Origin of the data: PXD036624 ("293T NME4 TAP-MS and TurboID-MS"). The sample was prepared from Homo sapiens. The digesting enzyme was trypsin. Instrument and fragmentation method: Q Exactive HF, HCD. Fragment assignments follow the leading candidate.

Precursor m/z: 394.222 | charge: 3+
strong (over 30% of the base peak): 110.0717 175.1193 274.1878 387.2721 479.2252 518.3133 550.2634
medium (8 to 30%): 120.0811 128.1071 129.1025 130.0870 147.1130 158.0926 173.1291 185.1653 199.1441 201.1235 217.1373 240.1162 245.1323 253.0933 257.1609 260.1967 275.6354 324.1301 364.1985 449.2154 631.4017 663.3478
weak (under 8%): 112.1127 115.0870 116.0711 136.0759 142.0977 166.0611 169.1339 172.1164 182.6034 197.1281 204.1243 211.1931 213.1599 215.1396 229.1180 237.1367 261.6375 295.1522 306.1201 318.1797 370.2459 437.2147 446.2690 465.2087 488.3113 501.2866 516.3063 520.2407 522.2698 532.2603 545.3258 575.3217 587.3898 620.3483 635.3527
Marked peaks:
ion	m/z
y_1	175.1193
y_2	274.1878
y_3	387.2721
y_4	518.3133
y_5	631.4017
b_3	364.1985
b_3²⁺	182.6034
b_4	479.2252
b_4²⁺	240.1162
b_5	550.2634
b_5²⁺	275.6354
b_6	663.3478
y_1-NH3	158.0926
y_2-NH3	257.1609
y_3-NH3	370.2459
y_4-NH3	501.2866
a_2	199.1441
a_5	522.2698
a_6	635.3527
internal IV-CO	185.1653
internal IV	213.1599
internal IM-CO	217.1373
internal IM	245.1323
internal HD	253.0933
internal HDA	324.1301
internal LHDA	437.2147
imm H	110.0717
Shortlist: {"[+26.0157]-SLHDAIMIVR": "80%", "another sequence or form": "20%"}